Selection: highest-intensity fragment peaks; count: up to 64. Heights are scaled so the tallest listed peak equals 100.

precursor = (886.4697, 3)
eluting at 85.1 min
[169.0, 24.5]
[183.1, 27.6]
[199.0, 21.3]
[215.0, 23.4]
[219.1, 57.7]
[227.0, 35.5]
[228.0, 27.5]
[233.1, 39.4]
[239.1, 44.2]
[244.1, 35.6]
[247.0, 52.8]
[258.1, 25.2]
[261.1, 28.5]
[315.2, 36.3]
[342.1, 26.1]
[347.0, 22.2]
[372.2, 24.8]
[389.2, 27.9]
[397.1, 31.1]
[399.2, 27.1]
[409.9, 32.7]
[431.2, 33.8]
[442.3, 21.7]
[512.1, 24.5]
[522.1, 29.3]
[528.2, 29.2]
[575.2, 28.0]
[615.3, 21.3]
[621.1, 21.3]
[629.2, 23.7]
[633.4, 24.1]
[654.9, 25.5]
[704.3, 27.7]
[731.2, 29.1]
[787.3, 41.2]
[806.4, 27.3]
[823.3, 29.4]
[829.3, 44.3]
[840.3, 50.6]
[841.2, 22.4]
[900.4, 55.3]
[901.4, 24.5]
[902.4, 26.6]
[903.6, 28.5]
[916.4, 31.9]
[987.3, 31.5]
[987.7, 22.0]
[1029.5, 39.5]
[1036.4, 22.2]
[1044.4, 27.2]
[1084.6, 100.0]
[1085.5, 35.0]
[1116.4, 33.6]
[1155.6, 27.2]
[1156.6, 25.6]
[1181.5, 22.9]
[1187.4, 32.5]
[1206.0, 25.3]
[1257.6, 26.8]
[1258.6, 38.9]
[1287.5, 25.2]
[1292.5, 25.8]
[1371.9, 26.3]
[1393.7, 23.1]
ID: VFTTQELVQAFTHAPAVLEADKGGK (confidence 99%)
PTMs: none; Theoretical neutral mass: 2656.3861 Da; Error: +0.5 ppm; Share of listed intensity explained: 36%; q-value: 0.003; Measured neutral mass: 2656.387 Da; Order taken from the database: V1-F2, T3-Q9, A10-F11, H13-A14, V17-L18, A20-D21, G23-K25
What each peak is: y3 (261.1); y4 (389.2); y6 (575.2); y7 (704.3); y9 (916.4); y10 (987.3); y11 (1084.6); y13 (1292.5); y14 (1393.7); y16^2 (806.4); y23^2 (1206.0); b2 (247.0); b14^2 (787.3); y4-NH3 (372.2); b4-H2O (431.2); b8-H2O (900.4); a2 (219.1); y12 or y22^2 (1155.6); b8-H2O 13C (901.4); y11 13C (1085.5)

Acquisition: The proteins underwent trypsin digestion. Ion dissociation was performed by HCD. MS2 resolution: low (0.5 m/z tolerance).